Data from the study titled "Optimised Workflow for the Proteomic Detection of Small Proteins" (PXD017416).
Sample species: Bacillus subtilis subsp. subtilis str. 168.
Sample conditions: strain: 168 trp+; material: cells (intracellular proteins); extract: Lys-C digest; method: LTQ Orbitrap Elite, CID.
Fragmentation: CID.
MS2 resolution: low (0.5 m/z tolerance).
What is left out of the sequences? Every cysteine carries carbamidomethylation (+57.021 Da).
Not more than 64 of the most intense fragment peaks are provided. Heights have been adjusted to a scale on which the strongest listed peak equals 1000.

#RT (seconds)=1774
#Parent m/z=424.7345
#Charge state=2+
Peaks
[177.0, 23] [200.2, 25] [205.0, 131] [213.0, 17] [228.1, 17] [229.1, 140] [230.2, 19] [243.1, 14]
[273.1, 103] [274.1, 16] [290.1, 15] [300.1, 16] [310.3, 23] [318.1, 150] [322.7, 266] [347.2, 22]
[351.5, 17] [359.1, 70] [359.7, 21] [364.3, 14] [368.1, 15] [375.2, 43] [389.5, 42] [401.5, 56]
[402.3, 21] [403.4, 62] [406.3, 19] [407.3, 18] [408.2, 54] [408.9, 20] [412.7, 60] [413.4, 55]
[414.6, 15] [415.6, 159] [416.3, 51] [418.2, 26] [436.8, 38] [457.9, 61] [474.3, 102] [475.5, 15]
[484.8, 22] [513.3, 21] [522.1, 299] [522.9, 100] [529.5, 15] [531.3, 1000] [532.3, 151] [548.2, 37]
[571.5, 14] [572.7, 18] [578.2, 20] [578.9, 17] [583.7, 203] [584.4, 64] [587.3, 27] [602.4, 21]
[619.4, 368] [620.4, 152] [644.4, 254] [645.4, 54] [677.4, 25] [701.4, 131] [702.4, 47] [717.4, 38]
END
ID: FGIGARDL (99%)
Formula: C38H61N11O11; Monoisotopic mass: 847.4552 Da; Bonds covered: 6 of 7; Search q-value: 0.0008; Organism: Bacillus subtilis; Measured neutral mass: 847.454 Da; Cleavage: one end was not made by the enzyme
Peak annotations: a2 at 177.0, b2 at 205.0, y2-H2O at 229.1, b3 at 318.1, y6 2+ at 322.7, a4 at 347.2, b4 at 375.2, precursor-H2O 2+ at 415.6, a5 at 418.2, y4 at 474.3, y5-H2O at 513.3, y5 at 531.3, y5 iso1 at 532.3, b6-H2O at 584.4, b6 at 602.4, y6 at 644.4, y6 iso1 at 645.4, y7 at 701.4, y7 iso1 at 702.4, b7 at 717.4